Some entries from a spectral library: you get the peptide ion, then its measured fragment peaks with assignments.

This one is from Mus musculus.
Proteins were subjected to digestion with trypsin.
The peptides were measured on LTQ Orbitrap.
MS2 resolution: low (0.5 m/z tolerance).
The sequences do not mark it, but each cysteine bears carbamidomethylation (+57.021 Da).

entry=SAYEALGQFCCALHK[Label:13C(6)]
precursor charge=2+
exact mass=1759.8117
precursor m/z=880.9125
m=364.34 i=6.07
m=365.31 i=5.56
m=383.38 i=3.93
m=400.04 i=3.77
m=435.51 i=9.18
m=454.08 i=4.52
m=472.40 i=6.48
m=504.19 i=4.85 (b5-H2O)
m=527.87 i=4.23
m=563.82 i=4.81 (y9²⁺)
m=572.14 i=5.21
m=599.06 i=4.74
m=601.85 i=7.40
m=607.18 i=5.27 (a6)
m=609.41 i=4.06
m=612.57 i=5.36
m=617.21 i=13.70 (b6-H2O or y5-NH3)
m=634.87 i=4.45
m=654.92 i=4.82
m=662.63 i=5.14
m=664.50 i=3.86
m=681.12 i=4.31
m=685.45 i=3.33
m=716.01 i=3.66
m=720.36 i=9.15 (y12²⁺)
m=733.60 i=7.31
m=736.48 i=9.61
m=772.51 i=4.02
m=789.49 i=8.99
m=793.33 i=3.78
m=794.30 i=18.16 (y6)
m=801.92 i=10.02 (y13²⁺)
m=804.88 i=5.82
m=808.45 i=6.83
m=836.15 i=3.97
m=837.47 i=9.41 (y14²⁺)
m=844.45 i=11.00
m=854.09 i=3.60
m=855.01 i=3.78
m=862.41 i=12.40
m=863.29 i=28.61
m=864.25 i=10.52
m=871.97 i=11.77 (parent-H2O²⁺)
m=923.58 i=3.78
m=941.43 i=19.75 (y7)
m=974.02 i=3.52
m=975.49 i=4.30
m=992.35 i=4.84
m=1031.87 i=9.77
m=1069.47 i=6.37 (y8)
m=1108.22 i=3.64
m=1109.36 i=15.17 (b10-H2O)
m=1117.61 i=4.93
m=1125.31 i=3.79
m=1126.45 i=100.00 (y9)
m=1127.34 i=7.75
m=1221.97 i=6.51
m=1239.58 i=10.50 (y10)
m=1240.80 i=6.81
m=1267.68 i=6.81
m=1310.57 i=18.84 (y11)
m=1340.74 i=4.64
m=1453.84 i=5.82
m=1608.98 i=5.30
$$$$
Reliability: 99%